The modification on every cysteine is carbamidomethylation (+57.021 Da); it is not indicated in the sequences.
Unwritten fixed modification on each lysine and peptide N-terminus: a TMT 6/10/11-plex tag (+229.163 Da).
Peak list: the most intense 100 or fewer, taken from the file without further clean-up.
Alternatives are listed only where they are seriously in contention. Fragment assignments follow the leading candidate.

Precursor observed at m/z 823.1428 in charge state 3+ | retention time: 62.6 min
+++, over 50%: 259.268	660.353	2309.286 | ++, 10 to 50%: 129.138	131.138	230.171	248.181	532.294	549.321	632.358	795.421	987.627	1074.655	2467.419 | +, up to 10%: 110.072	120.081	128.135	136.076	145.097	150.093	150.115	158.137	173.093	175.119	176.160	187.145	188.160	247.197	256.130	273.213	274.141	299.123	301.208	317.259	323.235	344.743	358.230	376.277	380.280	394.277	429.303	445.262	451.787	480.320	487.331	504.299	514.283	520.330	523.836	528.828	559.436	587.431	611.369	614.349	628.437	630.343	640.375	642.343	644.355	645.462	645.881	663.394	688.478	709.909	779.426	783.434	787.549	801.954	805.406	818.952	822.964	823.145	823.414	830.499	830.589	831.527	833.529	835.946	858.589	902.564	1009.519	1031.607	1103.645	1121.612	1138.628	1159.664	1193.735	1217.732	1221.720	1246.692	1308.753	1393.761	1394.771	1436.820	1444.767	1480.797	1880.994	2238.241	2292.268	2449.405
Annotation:
| m/z | ion |
|---|---|
| 120.08 | F immonium |
| 128.14 | reporter ion |
| 129.14 | reporter ion |
| 131.14 | reporter ion |
| 175.12 | y1+ |
| 230.17 | whole tag |
| 323.24 | y3++ |
| 344.74 | b2++ |
| 394.28 | b3++ |
| 451.79 | y6++ |
| 528.83 | b6-H2O++ |
| 559.44 | a1+ |
| 587.43 | b1+ |
| 611.37 | b7++ |
| 628.44 | y3-NH3+ |
| 645.46 | y3+ |
| 645.88 | b8-H2O++ |
| 688.48 | b2+ |
| 709.91 | b9-H2O++ |
| 783.43 | b10++ |
| 787.55 | b3+ |
| 818.95 | b11++ |
| 823.15 | precursor+++ |
| 830.59 | a4+ |
| 831.53 | y5+ |
| 858.59 | b4+ |
| 902.56 | y6+ |
| 987.63 | b5+ |
| 1031.61 | y7+ |
| 1074.66 | b6+ |
| 1159.66 | y8+ |
| 1193.74 | a7+ |
| 1221.72 | b7+ |
| 1246.69 | y9+ |
| 1308.75 | b8+ |
| 1393.76 | y10+ |
| 1436.82 | b9+ |
| 1480.80 | y11+ |
| 1880.99 | y15+ |
| 2467.42 | precursor+ |
Best candidate: KTVAESFSQEAADKLR
Match probability: 0.90
Mods: only the fixed ones
Monoisotopic mass: 2466.4051 Da
Precursor error: +0.6 ppm
Explained intensity: 35%
Protein match: Triosephosphate isomerase (tpiA, P27876)
Location: 192-207
Neutral mass: 2466.407 Da

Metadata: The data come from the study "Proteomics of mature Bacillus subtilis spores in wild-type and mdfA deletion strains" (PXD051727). The sample under study is from Bacillus subtilis PY79. Enzymatic digestion was performed using trypsin. For these measurements the instrument was Orbitrap Fusion.